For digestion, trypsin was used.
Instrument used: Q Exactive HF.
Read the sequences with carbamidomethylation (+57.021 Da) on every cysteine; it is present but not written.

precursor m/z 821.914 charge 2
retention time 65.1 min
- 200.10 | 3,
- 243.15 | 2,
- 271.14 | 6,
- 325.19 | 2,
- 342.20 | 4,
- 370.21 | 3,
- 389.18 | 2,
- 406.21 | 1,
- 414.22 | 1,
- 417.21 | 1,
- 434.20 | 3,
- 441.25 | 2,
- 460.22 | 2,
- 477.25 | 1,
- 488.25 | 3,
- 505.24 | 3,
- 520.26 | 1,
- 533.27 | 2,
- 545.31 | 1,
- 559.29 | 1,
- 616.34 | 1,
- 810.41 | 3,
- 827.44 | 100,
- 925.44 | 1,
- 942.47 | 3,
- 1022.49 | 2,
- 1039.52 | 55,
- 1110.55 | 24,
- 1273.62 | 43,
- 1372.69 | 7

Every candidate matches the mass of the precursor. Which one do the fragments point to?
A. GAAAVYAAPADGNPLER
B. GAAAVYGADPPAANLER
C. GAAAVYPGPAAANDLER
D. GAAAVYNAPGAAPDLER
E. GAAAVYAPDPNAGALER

The answer is E.

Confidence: firm
Assigned peaks: 200.10: b3, 243.15: a4, 271.14: b4, 370.21: b5, 414.22: y8 2+, 520.26: y10 2+, 533.27: b6, 545.31: y5, 616.34: y6, 810.41: y8-NH3, 827.44: y8, 925.44: y9-NH3, 942.47: y9, 1022.49: y10-NH3, 1039.52: y10, 1110.55: y11, 1273.62: y12, 1372.69: y13